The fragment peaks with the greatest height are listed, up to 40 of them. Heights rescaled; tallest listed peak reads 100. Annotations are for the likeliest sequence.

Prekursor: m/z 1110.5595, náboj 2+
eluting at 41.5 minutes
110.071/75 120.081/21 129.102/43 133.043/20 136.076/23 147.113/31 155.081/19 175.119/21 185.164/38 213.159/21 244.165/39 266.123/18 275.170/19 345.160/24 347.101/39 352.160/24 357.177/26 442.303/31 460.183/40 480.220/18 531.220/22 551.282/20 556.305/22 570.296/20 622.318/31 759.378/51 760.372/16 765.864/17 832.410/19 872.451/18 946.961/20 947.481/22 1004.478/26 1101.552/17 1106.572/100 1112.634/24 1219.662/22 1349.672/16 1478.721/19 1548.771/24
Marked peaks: y1 at 147.113; y2 at 275.170; y4 at 551.282; y5 at 622.318; y6 at 759.378; y7 at 872.451; y9 at 1106.572; y10 at 1219.662; y13 at 1548.771; y16++ at 946.961; y17++ at 1004.478; b2 at 213.159; y1-H2O at 129.102; a2 at 185.164; prec-H2O++ at 1101.552; internal AC[+57.0215]L at 345.160; internal N[+0.9840]AC[+57.0215] at 347.101; internal N[+0.9840]AC[+57.0215]L at 460.183; imm. H at 110.071; imm. F at 120.081; imm. C(cam) at 133.043
Call: LVN[+0.9840]AC[+57.0215]LAEELPHIHAFEQK - confident
Calculated mass: 2219.1045 Da
Matched intensity: 63%
Bond coverage: 11 of 18
Protein match: BolA-like protein 2 (BOLA2, Q9H3K6)
Measured neutral mass: 2219.104 Da
Stretches of unproven order: L1-V2, A4-L6, A7-E9, P11-H12, F16-E17

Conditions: The sample was obtained from Homo sapiens. Conditions of this sample: run type: fraction series; strain: MHCC97H; material: cells; health: hepatocellular carcinoma; method: Q Exactive, data-dependent LC-MS/MS. Fragmentation used: HCD.